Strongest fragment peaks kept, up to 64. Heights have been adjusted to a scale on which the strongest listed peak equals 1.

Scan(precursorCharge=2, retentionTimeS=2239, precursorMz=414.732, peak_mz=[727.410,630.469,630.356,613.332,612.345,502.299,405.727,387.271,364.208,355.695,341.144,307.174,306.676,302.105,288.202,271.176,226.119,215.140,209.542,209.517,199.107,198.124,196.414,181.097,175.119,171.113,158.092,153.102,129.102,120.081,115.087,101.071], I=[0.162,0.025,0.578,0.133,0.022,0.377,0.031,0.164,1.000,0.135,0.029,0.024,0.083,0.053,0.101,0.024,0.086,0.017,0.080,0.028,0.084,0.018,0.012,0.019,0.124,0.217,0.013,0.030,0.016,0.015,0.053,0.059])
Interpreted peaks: y1 at 175.119 | y2 at 288.202 | y3 at 387.271 | y4 at 502.299 | y5 at 630.356 | y6 at 727.410 | y6(2+) at 364.208 | b2 at 199.107 | y1-NH3 at 158.092 | y2-NH3 at 271.176 | y5-H2O at 612.345 | y5-NH3 at 613.332 | y5-H2O(2+) at 306.676 | y6-NH3(2+) at 355.695 | b2-H2O at 181.097 | a2 at 171.113 | precursor-H2O(2+) at 405.727 | internal PQ-CO at 198.124 | internal PQ at 226.119 | internal PQD at 341.144 | imm(Q) at 101.071
Candidate: TPQDVLR
How sure: 0.99
Modifications: none
Molecular formula: C35H61N11O12
Theoretical neutral mass: 827.4501 Da
Matched intensity: 91%
Bond coverage: 6 of 6
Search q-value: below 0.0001
Protein: PTS N-acetylgalactosamine transporter subunit IIB (BSQ49_04065, A0A3Q8CCS3)
Protein positions: 88-94
Species: Liquorilactobacillus hordei
Observed mass: 827.449 Da

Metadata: Sample details: organism: Liquorilactobacillus hordei; strain: TMW 1.1822; material: whole culture cells; treatment: none (single culture); time: 10 hour; medium: water kefir medium. Protein cleavage by trypsin. Instrument and fragmentation method: Q Exactive HF, HCD.